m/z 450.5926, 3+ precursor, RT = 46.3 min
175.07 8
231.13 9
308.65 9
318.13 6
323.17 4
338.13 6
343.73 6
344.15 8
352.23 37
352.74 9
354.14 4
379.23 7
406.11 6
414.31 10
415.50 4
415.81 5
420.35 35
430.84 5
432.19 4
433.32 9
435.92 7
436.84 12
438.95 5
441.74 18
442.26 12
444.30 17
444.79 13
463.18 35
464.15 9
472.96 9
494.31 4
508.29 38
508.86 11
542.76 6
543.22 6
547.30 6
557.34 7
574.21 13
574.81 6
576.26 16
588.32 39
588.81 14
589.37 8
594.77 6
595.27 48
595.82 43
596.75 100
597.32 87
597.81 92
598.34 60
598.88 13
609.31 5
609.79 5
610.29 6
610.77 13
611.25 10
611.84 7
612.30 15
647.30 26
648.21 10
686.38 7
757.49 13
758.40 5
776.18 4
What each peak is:
175.07,y1+
406.11,y3+
463.18,y4+
576.26,y5+
647.30,y6+
231.13,b1++
574.21,b2+
352.23,b3++
444.30,b5++
472.96,b6++
508.29,b7++
588.32,b8++
318.13,y2-NH3+
557.34,b2-NH3+
686.38,b3-NH3+
433.32,a1+
464.15,y4+ isotope
648.21,y6+ isotope
Best match: [TMTpro]-RIEAIGAC[Carbamidomethyl]R [almost certain]
Elemental formula: C50[13C]7H101N17[15N]2O16S; Calculated mass: 1348.7570 Da; Intensity explained: 28%; Cleavages seen: 8 of 8; Source protein: DNA polymerase III delta prime subunit (KY5_4368, A0A291QCZ8); Protein's organism: Streptomyces formicae; Residues the ladder does not order: none

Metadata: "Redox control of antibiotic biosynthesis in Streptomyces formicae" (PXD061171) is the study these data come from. The specimen is from Streptomyces formicae. Sample details: material: whole-cell biomass; medium: SFM agar; time: 5 days growth. The sample was digested using trypsin. Instrument: Orbitrap Eclipse (fragmentation by CID). Low-resolution MS/MS; allow 0.5 m/z on fragment masses.